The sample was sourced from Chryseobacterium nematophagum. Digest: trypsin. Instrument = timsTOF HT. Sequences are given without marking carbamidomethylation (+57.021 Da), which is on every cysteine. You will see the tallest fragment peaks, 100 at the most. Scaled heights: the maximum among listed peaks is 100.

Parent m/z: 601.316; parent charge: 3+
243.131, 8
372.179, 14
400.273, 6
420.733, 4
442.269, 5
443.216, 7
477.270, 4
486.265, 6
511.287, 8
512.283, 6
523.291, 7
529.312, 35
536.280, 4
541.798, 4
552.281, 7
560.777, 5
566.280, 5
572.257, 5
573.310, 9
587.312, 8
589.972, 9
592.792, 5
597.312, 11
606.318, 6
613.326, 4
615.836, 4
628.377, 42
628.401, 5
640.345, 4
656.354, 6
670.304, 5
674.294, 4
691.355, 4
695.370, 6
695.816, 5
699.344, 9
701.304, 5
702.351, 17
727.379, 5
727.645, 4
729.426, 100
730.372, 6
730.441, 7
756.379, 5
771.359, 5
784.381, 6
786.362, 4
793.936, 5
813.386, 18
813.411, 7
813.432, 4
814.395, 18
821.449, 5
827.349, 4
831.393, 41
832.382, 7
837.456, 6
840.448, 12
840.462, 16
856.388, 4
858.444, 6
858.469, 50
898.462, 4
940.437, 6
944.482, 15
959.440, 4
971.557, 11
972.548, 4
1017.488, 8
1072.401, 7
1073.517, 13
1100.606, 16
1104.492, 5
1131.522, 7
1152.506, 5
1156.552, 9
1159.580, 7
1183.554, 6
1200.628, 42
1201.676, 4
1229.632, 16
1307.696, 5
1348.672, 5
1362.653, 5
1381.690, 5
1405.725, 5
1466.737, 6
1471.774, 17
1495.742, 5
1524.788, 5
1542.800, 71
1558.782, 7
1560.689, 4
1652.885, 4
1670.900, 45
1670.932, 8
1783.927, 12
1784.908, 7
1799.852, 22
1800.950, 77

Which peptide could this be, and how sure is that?
MKAELEQ[Deamidated]LETVERPK
Est. probability: 0.99
Next best: none

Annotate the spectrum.
y3 400.273, y4 529.312, y5 628.377, y6 729.426, y7 858.469, y8 971.557, y9 1100.606, y10 1229.632, y12 1471.774, y13 1542.800, y14 1670.900, b5 573.310, b6 702.351, b7 831.393, b8 944.482, b9 1073.517, b13 1558.782, y4-NH3 512.283, y7-H2O 840.462, y7-H2O^2+ 420.733, y8-H2O^2+ 477.270, y9-H2O^2+ 541.798, y10-H2O^2+ 606.318, y12-H2O^2+ 727.379, y13-H2O 1524.788, y14-H2O 1652.885, b7-H2O 813.386, b10-H2O 1156.552, int. ELE 372.179, int. KAEL 442.269, int. AELE 443.216, int. TVER 486.265, b7-H2O isotope 814.395

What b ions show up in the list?
b5, b6, b7, b8, b9 and b13.

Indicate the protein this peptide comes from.
Transcription elongation factor GreA (greA, A0A3M7LEQ0), residues 13 to 27.